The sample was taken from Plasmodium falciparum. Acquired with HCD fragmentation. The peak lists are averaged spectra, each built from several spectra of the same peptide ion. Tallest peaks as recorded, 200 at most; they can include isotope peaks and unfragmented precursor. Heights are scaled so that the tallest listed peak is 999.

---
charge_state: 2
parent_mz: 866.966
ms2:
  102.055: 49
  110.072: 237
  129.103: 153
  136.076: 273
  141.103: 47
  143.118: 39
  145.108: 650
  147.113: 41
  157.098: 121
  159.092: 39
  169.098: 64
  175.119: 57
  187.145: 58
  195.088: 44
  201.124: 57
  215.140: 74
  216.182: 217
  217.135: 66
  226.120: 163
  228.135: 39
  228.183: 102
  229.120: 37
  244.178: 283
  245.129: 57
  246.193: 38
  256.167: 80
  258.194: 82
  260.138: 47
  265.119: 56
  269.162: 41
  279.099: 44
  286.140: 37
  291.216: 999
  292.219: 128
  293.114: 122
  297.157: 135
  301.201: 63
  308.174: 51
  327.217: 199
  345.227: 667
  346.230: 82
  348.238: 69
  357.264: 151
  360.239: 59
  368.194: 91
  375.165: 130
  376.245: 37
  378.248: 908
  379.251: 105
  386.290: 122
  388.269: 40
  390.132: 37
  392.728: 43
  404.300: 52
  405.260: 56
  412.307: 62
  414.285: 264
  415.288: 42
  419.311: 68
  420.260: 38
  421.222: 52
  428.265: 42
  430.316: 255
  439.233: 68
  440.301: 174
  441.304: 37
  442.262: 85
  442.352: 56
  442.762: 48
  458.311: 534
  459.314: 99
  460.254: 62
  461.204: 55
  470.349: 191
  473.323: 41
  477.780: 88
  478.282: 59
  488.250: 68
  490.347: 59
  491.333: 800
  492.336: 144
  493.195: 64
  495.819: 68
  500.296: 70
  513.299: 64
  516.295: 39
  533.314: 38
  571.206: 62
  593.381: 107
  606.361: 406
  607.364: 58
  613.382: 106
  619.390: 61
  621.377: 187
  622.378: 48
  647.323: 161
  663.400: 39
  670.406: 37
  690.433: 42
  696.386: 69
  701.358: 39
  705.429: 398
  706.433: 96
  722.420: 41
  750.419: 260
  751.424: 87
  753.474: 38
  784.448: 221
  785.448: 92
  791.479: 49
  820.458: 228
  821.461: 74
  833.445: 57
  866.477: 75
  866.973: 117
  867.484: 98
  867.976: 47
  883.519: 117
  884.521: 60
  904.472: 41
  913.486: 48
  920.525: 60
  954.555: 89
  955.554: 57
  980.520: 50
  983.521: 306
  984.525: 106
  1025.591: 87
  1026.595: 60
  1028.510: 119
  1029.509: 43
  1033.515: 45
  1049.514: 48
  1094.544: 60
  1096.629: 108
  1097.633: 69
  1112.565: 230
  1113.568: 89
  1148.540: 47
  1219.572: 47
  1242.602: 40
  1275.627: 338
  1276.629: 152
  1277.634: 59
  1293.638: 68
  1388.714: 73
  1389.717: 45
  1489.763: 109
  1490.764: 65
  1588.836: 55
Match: (+144.10)-VTIYEYDVDLSK(+144.10)
Probability: 99%
Lower-ranked matches: none close
Modifications: an iTRAQ 4-plex tag on the N-terminus and an iTRAQ 4-plex tag on K12
Formula: C74[13C]6H125N15[15N]2O25
Matched intensity: 64%
Backbone bonds with an ion: 11 of 11
Peak annotations: 291.216 -> y1+, 378.248 -> y2+, 491.333 -> y3+, 345.227 -> b2+, 145.108 -> intact tag, 458.311 -> b3+, 606.361 -> y4+, 705.429 -> y5+, 1275.627 -> y9+, 983.521 -> y7+, 244.178 -> b1+, 136.076 -> imm. Y, 750.419 -> b5+, 430.316 -> a3+, 1112.565 -> y8+, 820.458 -> y6+, 216.182 -> a1+, 327.217 -> b2-H2O+, 621.377 -> b4+, 440.301 -> b3-H2O+, 1276.629 -> y9+ isotope, 492.336 -> y3+ isotope, 292.219 -> y1+ isotope, 293.114 -> int YE, 1028.510 -> b7+, 866.973 -> precursor++, 1489.763 -> y11+, 593.381 -> a4+, 984.525 -> y7+ isotope, 379.251 -> y2+ isotope, 459.314 -> b3+ isotope, 867.484 -> precursor++ isotope, 706.433 -> y5+ isotope, 1113.568 -> y8+ isotope, 751.424 -> b5+ isotope, 346.230 -> b2+ isotope, 821.461 -> y6+ isotope, 215.140 -> int TI, 1388.714 -> y10+, 1490.764 -> y11+ isotope, 493.195 -> int YDVD, 571.206 -> int YEYD, 1094.544 -> y8-H2O+, 360.239 -> y2-H2O+, 1277.634 -> y9+ 2nd isotope, 607.364 -> y4+ isotope, 187.145 -> int TI-CO, 201.124 -> int LS, 265.119 -> int YE-CO, 102.055 -> imm. E, 622.378 -> b4+ isotope, 913.486 -> b6+, 867.976 -> precursor++ 2nd isotope, 1389.717 -> y10+ isotope, 279.099 -> int YD, 1029.509 -> b7+ isotope, 473.323 -> y3-H2O+, 722.420 -> a5+, 1242.602 -> b9+, 441.304 -> b3-H2O+ isotope, 229.120 -> int DL